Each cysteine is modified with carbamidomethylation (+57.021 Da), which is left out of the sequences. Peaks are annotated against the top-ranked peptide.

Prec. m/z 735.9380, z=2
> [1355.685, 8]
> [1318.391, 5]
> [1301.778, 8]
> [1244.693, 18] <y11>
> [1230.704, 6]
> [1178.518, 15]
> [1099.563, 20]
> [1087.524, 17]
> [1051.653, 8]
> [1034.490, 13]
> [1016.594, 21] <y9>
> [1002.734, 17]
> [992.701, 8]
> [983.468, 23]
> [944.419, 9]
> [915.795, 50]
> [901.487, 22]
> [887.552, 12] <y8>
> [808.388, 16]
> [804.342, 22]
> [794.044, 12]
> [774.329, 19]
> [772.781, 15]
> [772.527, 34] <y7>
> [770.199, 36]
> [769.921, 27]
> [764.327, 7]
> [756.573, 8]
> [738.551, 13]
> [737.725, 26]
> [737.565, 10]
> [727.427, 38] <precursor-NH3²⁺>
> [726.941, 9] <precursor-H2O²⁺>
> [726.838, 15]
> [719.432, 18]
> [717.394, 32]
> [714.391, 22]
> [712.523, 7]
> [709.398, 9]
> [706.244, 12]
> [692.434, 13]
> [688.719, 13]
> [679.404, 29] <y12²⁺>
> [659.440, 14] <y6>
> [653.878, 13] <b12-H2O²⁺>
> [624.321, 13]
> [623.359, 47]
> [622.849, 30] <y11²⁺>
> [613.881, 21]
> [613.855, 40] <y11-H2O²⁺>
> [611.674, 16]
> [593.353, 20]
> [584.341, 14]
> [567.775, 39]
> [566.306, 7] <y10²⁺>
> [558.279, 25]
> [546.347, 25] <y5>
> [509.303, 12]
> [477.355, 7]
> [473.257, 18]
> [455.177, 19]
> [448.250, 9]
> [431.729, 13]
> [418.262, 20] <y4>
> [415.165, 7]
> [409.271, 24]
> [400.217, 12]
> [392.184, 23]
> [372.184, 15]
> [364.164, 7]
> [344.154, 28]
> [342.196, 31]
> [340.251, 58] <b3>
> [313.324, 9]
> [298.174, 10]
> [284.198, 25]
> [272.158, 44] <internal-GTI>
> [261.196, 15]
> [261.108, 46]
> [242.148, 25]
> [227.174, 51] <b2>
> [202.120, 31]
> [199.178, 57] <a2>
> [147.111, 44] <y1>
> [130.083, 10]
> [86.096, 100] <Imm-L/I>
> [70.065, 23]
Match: LLLDEDLIKGTIK 0.99
Mods: none | Monoisotopic mass: 1469.8705 Da | Error: -6.1 ppm | Share of listed intensity explained: 36% | Bond coverage: 10 of 12 | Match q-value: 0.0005 | Neutral mass: 1469.861 Da | Stretches of unproven order: G10-I12

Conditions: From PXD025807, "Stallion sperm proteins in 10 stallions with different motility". Sample from Equus caballus. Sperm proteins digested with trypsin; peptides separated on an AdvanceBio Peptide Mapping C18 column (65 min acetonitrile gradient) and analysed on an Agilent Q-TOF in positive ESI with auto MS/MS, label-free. Recorded for this sample: material: spermatozoa; method: reversed-phase UHPLC, positive ESI, Q-TOF, auto MS/MS, label-free. The sample was digested using trypsin. Peptides were fragmented with CID.